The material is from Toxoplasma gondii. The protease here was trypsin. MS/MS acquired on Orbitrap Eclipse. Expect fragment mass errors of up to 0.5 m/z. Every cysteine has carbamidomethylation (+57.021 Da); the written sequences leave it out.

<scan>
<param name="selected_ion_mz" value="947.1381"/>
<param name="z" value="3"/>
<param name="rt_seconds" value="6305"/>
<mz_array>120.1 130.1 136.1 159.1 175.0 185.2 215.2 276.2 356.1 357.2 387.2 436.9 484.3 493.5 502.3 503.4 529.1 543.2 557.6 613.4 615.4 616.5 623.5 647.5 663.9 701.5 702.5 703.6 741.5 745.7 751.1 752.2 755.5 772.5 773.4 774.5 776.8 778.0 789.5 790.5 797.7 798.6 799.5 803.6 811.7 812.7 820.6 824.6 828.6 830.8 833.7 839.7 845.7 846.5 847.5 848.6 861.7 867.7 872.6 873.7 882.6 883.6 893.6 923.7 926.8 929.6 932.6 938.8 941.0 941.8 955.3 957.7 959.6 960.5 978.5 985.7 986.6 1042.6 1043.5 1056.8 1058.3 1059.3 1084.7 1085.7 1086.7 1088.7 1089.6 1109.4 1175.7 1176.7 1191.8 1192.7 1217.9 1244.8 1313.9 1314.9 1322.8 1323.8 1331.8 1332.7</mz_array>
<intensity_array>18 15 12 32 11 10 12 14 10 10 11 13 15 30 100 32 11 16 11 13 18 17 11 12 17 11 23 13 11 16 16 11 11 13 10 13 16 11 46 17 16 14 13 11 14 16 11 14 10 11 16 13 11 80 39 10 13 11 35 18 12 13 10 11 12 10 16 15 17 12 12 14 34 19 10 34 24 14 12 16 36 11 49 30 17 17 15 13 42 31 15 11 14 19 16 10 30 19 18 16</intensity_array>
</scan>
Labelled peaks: 276.2 -> y2 | 502.3 -> y4 | 615.4 -> y5 | 702.5 -> y6 | 789.5 -> y7 | 846.5 -> y8 | 959.6 -> y9 | 1088.7 -> y10 | 1175.7 -> y11 | 1322.8 -> y12 | 647.5 -> b5 | 872.6 -> b7 | 436.9 -> b7 2+ | 985.7 -> b8 | 493.5 -> b8 2+ | 1084.7 -> b9 | 543.2 -> b9 2+ | 1244.8 -> b10 | 1331.8 -> b11 | 941.0 -> b15 2+ | 772.5 -> y7-NH3 | 867.7 -> b14-H2O 2+ | 484.3 -> b4 or y4-H2O | 120.1 -> imm(F) | 136.1 -> imm(Y) | 159.1 -> imm(W) | 503.4 -> y4 13C | 703.6 -> y6 13C | 790.5 -> y7 13C | 847.5 -> y8 13C | 873.7 -> b7 13C | 960.5 -> y9 13C | 986.6 -> b8 13C | 1085.7 -> b9 13C | 1089.6 -> y10 13C | 1176.7 -> y11 13C | 1323.8 -> y12 13C | 1332.7 -> b11 13C
Candidate sequences:
- VLDRYPQLVCSWFSEIGSSLPEEK, probability 99%
Modifications: only the fixed ones | Formula: C128H195N31O40S | Precursor error: +0.9 ppm | Share of listed intensity explained: 56% | Cleavages seen: 16 of 23 | Source protein: Alpha-galactosidase (TGRH88_003420, A0A7J6KDS8) | Location: 250-273 | Organism: Toxoplasma gondii